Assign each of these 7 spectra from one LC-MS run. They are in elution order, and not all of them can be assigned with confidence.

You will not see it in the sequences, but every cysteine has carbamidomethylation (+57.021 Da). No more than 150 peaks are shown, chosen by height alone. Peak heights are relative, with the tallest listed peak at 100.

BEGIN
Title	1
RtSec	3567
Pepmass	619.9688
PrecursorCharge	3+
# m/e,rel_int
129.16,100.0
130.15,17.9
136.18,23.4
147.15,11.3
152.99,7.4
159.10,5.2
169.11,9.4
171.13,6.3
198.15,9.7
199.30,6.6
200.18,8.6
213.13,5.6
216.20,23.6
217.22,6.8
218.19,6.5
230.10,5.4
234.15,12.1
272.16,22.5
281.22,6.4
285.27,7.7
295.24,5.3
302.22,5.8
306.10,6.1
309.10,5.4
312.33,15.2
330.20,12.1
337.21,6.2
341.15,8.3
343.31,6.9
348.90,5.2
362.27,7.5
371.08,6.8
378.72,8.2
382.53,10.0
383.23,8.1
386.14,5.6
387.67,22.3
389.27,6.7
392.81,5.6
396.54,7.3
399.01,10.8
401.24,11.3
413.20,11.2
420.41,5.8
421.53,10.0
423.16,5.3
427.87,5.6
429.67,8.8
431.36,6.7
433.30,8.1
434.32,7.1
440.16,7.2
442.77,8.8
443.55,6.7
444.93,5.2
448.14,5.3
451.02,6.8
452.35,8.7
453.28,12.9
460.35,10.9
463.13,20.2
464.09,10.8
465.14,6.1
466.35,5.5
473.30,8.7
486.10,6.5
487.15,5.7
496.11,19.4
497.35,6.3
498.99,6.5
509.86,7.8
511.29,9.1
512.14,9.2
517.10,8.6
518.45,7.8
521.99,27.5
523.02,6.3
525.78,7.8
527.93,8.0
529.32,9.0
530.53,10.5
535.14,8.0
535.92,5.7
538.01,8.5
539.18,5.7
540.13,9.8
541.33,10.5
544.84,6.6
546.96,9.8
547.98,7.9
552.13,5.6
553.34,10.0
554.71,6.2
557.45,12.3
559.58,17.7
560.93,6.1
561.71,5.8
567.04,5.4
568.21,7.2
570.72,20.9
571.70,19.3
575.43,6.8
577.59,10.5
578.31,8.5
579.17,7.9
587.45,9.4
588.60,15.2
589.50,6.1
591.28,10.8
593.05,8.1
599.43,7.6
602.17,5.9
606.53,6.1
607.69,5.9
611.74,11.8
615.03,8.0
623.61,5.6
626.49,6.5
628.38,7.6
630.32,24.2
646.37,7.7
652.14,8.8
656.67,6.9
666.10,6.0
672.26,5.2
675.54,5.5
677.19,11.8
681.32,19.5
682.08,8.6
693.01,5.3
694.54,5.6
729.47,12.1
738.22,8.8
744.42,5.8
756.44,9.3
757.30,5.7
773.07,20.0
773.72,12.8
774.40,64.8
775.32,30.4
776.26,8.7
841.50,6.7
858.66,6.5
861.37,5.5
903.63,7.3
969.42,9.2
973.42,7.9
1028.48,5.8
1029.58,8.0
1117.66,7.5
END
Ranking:
- SKS(ph)NPFGSAKPVDTQSK, likely, 70%
- S(ph)KSNPFGSAKPVDTQSK, unlikely, 25%
Source protein: Protein PSP2 (PSP2, P50109)
Matched peaks, assuming the first: 129.16 = y1-H2O | 147.15 = y1 | 198.15 = b2-H2O | 200.18 = b4-H3PO4(2+) | 216.20 = b2 | 234.15 = y2 | 383.23 = b3 | 429.67 = b9-H3PO4(2+) | 463.13 = y4 | 559.58 = y11(2+) | 578.31 = y5 | 587.45 = p-H3PO4(3+) | 591.28 = b11(2+) or y16(3+) | 677.19 = y6 | 681.32 = y13(2+) | 756.44 = y7-H2O | 757.30 = y7-H2O iso1 | 773.07 = y15-H3PO4(2+) | 774.40 = y7 | 775.32 = y7 iso1 | 1117.66 = y11

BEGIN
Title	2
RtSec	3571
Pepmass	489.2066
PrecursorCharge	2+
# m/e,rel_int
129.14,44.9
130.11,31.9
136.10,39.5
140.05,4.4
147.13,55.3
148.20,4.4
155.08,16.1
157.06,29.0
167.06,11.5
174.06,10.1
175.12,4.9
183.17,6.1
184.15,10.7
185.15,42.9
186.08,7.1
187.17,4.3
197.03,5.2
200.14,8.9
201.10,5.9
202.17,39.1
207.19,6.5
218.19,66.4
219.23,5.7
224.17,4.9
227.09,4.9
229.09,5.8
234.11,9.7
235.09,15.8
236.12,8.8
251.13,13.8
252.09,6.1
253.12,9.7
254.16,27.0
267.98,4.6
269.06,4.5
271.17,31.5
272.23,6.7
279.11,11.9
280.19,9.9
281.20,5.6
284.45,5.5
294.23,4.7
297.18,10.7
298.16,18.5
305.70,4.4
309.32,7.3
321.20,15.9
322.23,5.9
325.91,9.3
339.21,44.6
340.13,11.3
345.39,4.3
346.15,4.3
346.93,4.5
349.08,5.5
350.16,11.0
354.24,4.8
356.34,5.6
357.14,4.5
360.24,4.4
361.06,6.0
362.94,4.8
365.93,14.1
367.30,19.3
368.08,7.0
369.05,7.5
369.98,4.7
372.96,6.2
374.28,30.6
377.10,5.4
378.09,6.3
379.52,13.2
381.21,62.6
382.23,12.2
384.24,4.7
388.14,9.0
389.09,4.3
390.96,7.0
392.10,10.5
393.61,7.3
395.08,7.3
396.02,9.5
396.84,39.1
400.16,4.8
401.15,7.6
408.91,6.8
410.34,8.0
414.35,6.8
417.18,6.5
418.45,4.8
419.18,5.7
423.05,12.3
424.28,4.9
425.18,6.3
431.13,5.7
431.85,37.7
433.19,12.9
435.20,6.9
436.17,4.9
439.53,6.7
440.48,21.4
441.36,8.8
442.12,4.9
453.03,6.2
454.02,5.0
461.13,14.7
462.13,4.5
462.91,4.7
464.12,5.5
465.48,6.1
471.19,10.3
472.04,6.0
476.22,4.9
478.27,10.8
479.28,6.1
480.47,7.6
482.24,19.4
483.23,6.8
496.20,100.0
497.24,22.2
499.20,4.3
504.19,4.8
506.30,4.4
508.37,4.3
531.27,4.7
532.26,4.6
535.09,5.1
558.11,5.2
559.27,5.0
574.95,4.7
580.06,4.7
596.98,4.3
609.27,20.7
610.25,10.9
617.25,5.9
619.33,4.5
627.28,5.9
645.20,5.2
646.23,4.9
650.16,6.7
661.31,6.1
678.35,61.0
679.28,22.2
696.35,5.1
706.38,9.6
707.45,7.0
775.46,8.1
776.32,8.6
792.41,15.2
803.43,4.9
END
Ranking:
- SNS(ph)IDYAK, probable, 95%
Chemical formula: C38H61N10O18P
Theoretical neutral mass: 976.3903 Da
Source protein: ARS-binding factor 1 (ABF1, P14164)
Order not fixed by the main ion series: S1-N2
Matched peaks: 129.14 = y1-H2O | 136.10 = Imm-Y | 147.13 = y1 | 174.06 = a2 | 184.15 = b2-H2O | 185.15 = b2-NH3 | 200.14 = y2-H2O | 202.17 = b2 | 218.19 = y2 | 271.17 = b3-H3PO4 | 369.05 = b3 | 381.21 = y3 | 382.23 = y3 iso1 | 384.24 = b4-H3PO4 | 396.84 = y7-H3PO4(2+) | 464.12 = b4-H2O | 478.27 = y4-H2O | 482.24 = b4 | 483.23 = b4 iso1 | 496.20 = y4 | 497.24 = y4 iso1 | 499.20 = b5-H3PO4 | 609.27 = y5 | 610.25 = y5 iso1 | 678.35 = y6-H3PO4 | 679.28 = y6-H3PO4 iso1 | 776.32 = y6 | 792.41 = y7-H3PO4

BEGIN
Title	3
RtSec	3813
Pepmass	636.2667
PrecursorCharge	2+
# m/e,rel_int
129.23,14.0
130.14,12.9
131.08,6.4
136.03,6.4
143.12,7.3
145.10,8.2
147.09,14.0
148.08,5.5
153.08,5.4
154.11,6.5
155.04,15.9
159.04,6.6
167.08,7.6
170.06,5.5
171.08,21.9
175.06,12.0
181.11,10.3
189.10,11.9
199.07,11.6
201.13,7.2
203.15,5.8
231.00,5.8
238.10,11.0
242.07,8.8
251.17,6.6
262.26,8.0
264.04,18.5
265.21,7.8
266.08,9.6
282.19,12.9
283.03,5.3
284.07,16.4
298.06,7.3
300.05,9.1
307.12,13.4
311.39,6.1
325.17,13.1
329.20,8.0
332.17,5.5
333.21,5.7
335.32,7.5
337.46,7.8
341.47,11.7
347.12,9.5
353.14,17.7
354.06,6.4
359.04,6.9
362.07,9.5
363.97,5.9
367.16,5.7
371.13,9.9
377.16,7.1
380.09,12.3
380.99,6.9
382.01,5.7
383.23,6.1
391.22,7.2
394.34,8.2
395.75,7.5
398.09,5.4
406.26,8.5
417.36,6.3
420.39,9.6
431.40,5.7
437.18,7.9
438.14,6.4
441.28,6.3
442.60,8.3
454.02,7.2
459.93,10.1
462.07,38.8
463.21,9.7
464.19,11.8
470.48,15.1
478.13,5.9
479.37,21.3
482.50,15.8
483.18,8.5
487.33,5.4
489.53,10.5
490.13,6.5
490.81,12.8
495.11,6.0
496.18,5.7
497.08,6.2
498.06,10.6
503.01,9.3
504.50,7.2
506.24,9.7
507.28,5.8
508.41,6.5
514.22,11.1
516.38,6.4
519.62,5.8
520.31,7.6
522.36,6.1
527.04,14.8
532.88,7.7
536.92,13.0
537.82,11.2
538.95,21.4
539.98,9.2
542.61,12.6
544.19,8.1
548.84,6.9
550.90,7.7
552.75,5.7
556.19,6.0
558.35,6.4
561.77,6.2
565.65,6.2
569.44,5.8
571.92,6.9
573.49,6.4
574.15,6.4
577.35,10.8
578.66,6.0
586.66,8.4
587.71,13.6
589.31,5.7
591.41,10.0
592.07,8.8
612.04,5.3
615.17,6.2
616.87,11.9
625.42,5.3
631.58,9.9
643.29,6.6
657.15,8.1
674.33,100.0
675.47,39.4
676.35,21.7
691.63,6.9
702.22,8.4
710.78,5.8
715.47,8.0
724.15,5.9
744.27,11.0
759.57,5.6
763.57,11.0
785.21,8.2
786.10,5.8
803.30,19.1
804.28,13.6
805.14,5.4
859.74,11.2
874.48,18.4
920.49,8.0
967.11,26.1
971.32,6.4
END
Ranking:
- ES(ph)TAEPDSLSR, possible, 60%
- EST(ph)AEPDSLSR, possible, 40%
Source protein: Nucleus-vacuole junction protein 1 (NVJ1, P38881)
Matched peaks, assuming the first: 175.06 = y1 | 199.07 = b2-H3PO4 | 262.26 = y2 | 300.05 = b3-H3PO4 | 371.13 = b4-H3PO4 | 380.09 = b3-H2O | 398.09 = b3 | 462.07 = y4 | 463.21 = y4 iso1 | 577.35 = y5 | 674.33 = y6 | 675.47 = y6 iso1 | 803.30 = y7 | 874.48 = y8

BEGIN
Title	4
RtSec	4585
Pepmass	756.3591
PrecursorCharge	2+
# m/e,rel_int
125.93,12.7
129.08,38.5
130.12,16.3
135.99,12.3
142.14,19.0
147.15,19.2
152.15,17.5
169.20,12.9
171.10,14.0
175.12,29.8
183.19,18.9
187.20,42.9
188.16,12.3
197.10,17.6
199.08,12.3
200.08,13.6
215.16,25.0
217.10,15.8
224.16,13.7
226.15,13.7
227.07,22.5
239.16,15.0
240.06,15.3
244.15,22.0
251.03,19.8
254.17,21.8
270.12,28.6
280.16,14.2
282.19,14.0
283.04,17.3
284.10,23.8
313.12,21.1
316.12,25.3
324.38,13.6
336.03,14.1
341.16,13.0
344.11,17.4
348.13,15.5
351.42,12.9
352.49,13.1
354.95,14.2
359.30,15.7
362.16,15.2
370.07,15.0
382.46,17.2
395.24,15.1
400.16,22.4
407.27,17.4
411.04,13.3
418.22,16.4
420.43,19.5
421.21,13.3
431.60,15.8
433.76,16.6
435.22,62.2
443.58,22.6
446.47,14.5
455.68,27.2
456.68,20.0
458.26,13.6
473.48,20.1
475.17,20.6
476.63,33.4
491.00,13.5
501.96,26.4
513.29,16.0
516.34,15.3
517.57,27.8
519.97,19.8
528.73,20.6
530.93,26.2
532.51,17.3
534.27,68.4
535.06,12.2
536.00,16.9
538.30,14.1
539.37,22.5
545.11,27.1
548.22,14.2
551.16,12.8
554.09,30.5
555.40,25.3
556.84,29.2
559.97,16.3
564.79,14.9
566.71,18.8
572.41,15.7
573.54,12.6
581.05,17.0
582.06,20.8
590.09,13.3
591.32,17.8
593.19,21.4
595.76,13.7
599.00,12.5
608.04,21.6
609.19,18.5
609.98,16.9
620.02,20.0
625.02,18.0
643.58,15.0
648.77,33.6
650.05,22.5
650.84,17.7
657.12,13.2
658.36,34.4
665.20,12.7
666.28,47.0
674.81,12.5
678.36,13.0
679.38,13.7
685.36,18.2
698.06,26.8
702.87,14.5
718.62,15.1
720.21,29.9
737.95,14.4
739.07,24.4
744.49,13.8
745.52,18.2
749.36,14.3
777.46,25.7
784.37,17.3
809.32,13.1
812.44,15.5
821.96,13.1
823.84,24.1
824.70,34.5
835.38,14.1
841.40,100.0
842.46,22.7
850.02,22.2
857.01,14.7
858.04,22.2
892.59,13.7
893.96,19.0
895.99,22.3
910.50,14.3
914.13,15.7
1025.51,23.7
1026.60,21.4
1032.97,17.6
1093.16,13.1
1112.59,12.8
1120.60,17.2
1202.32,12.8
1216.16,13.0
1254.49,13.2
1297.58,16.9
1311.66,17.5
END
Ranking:
- ITSSDS(ph)PPIVSSNK, probable, 95%
Chemical formula: C60H103N16O27P
Theoretical neutral mass: 1510.6916 Da
Source protein: GTPase-activating protein SAC7 (SAC7, P17121)
Order not fixed by the main ion series: I1-T2, S3-S6, P8-I9, S12-N13
Matched peaks: 129.08 = y1-H2O | 147.15 = y1 | 187.20 = a2 | 197.10 = b2-H2O | 215.16 = b2 | 284.10 = b3-H2O | 348.13 = y3 | 435.22 = y4 | 534.27 = y5 | 744.49 = y7 | 841.40 = y8 | 842.46 = y8 iso1 | 910.50 = y9-H3PO4 | 1025.51 = y10-H3PO4 | 1112.59 = y11-H3PO4 | 1297.58 = y12

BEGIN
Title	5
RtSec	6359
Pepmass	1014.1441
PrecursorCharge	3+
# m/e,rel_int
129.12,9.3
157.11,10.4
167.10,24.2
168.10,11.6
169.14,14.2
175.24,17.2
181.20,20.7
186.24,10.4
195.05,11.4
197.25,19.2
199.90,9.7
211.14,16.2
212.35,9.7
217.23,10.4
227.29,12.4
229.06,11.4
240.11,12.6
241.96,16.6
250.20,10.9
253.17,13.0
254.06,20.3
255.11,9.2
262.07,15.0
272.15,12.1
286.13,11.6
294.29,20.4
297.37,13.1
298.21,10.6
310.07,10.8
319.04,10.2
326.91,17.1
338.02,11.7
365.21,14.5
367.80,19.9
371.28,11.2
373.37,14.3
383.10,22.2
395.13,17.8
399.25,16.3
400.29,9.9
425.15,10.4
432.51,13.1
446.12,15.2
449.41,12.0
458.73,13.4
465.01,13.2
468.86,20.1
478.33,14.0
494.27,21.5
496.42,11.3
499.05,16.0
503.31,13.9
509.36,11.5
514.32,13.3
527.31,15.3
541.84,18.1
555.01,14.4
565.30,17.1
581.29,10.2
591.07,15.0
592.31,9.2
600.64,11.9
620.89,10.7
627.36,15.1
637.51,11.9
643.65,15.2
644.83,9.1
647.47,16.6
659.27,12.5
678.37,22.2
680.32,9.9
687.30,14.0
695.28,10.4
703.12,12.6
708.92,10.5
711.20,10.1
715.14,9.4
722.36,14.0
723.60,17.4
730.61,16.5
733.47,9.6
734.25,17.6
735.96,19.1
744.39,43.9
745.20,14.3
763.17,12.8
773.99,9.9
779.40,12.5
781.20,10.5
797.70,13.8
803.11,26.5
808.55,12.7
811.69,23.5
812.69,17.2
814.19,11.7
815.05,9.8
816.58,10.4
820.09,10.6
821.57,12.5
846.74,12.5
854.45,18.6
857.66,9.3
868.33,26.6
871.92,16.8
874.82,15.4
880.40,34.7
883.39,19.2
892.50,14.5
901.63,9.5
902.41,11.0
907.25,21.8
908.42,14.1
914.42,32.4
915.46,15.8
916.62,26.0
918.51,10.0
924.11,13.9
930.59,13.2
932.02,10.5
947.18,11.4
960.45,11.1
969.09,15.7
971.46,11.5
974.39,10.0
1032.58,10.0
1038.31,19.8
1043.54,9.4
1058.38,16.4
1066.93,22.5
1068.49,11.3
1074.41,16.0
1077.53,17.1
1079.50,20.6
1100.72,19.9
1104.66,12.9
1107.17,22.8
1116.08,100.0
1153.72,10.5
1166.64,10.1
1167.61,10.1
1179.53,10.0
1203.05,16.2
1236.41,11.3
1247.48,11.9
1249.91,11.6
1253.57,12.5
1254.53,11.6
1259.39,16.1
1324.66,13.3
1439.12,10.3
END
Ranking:
- SSSPSPST(ph)PPVTTLPSLASSYHSNTQSSR, unlikely, 20%
- SSSPS(ph)PSTPPVTTLPSLASSYHSNTQSSR, unlikely, 15%
- SSSPSPSTPPVTT(ph)LPSLASSYHSNTQSSR, unlikely, 15%
- SSS(ph)PSPSTPPVTTLPSLASSYHSNTQSSR, unlikely, 10%
- other, possible, 40%
Matched peaks, assuming the first: 175.24 = y1 or b2 | 744.39 = y21(3+) | 763.17 = y14(2+) | 779.40 = y7 | 811.69 = y15(2+) | 868.33 = y16(2+) | 880.40 = a9 | 916.62 = y8 | 969.09 = y18(2+) | 1079.50 = y9 | 1104.66 = b11 | 1166.64 = y10 | 1249.91 = y23(2+) | 1253.57 = y11 | 1254.53 = y11 iso1 | 1324.66 = y12

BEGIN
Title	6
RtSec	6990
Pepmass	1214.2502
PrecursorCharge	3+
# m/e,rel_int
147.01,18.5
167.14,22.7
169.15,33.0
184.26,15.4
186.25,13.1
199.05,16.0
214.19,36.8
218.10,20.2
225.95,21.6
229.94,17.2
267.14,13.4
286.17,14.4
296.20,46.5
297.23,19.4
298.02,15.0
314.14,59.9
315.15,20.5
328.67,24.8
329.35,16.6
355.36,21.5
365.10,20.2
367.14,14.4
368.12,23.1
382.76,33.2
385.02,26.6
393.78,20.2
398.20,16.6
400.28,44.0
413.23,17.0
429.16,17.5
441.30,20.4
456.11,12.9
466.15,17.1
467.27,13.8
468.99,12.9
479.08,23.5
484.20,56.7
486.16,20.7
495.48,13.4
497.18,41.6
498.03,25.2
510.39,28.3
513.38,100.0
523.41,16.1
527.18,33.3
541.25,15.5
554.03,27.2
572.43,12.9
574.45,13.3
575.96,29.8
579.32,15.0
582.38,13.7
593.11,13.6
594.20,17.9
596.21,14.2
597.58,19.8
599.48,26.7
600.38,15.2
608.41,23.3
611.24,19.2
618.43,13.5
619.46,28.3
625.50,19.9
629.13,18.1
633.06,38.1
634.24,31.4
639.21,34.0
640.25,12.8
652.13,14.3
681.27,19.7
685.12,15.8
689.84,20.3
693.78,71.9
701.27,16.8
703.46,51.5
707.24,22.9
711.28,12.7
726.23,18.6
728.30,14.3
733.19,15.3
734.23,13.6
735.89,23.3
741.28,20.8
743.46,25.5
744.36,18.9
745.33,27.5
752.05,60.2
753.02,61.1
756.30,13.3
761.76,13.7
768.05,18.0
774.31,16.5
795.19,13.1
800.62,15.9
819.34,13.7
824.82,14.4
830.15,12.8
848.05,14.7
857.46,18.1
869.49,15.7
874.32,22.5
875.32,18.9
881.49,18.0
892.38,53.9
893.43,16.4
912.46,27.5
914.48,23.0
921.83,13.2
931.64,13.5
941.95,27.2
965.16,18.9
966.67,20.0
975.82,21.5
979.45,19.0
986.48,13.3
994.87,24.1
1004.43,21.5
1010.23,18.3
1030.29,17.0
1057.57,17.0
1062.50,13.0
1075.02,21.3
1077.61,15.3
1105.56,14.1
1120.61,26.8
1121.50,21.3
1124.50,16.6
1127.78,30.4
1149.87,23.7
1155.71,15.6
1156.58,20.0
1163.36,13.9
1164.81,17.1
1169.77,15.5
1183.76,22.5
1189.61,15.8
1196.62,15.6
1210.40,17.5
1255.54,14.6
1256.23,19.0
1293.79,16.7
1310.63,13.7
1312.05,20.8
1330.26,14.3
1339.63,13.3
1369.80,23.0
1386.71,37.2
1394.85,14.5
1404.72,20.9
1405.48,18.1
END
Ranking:
- NVDAPVTADTPPAQTFTPSEVPPSTPQQSS(ph)PPTAK, likely, 70%
- NVDAPVTADTPPAQTFTPSEVPPSTPQQS(ph)SPPTAK, unlikely, 15%
Source protein: Suppressor of yeast profilin deletion (SYP1, P25623)
Matched peaks, assuming the first: 147.01 = y1 | 214.19 = b2 | 218.10 = y2 | 329.35 = b3 | 400.28 = b4 | 497.18 = b5 | 513.38 = y5 | 582.38 = y6-H3PO4 | 752.05 = y14(2+) | 912.46 = b18(2+) | 1120.61 = y10 | 1121.50 = y10 iso1 | 1196.62 = y22(2+) | 1404.72 = y14-H3PO4

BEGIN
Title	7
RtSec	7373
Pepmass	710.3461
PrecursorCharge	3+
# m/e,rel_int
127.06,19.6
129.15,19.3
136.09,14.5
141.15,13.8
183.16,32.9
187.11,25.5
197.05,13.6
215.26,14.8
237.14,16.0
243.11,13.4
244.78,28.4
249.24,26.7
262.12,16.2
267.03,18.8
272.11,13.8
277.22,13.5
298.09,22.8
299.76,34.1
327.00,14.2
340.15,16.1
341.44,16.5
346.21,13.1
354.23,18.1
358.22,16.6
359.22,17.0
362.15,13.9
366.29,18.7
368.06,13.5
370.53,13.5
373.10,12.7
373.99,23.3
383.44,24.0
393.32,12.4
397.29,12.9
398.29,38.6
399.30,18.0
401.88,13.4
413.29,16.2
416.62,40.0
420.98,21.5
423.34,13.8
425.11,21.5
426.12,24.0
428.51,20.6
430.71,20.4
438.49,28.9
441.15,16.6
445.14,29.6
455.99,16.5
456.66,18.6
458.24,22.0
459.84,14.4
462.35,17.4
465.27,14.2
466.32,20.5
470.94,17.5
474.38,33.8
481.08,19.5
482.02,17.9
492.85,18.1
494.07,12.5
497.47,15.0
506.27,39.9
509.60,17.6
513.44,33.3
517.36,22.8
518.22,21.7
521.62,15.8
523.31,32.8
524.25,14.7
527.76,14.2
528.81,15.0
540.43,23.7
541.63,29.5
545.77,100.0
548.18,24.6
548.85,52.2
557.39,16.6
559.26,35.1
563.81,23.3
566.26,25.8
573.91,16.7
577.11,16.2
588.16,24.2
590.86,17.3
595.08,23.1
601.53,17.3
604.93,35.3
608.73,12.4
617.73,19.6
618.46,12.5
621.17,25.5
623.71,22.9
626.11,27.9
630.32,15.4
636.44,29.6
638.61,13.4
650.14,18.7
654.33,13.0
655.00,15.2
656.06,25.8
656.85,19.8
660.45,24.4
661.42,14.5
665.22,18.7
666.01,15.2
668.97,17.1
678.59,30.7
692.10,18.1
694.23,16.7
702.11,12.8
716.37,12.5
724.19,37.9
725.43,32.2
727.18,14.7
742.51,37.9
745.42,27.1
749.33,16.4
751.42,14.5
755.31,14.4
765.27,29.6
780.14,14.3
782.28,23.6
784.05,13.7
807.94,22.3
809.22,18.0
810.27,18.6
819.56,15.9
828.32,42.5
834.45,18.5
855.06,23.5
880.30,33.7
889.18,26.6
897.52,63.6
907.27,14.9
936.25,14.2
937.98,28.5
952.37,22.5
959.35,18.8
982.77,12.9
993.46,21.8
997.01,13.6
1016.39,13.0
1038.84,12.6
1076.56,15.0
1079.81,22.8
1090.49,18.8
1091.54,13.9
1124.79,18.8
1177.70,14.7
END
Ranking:
- KSS(ph)IIDIDSPLEDNEFVK, possible, 45%
- KS(ph)SIIDIDSPLEDNEFVK, possible, 40%
- KSSIIDIDS(ph)PLEDNEFVK, unlikely, 10%
Source protein: Guanine nucleotide exchange factor subunit RGP1 (RGP1, P16664)
Matched peaks, assuming the first: 393.32 = y3 | 398.29 = b4-H3PO4 | 545.77 = y9(2+) | 724.19 = b6 | 751.42 = y6 | 880.30 = y7 | 952.37 = b8 | 993.46 = y8 | 1090.49 = y9 | 1091.54 = y9 iso1

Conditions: The sample under study is from Saccharomyces cerevisiae. Proteins reduced/alkylated (TCEP, iodoacetamide), digested with LysC then trypsin, C18 desalted, phosphopeptides enriched with Ti(IV)-IMAC (flow-through kept for total protein); label-free LC-MS/MS on Orbitrap Fusion Lumos. The digesting enzyme was trypsin. Measured on Orbitrap Fusion Lumos. Fragments were measured at unit resolution, so match them within 0.5 m/z.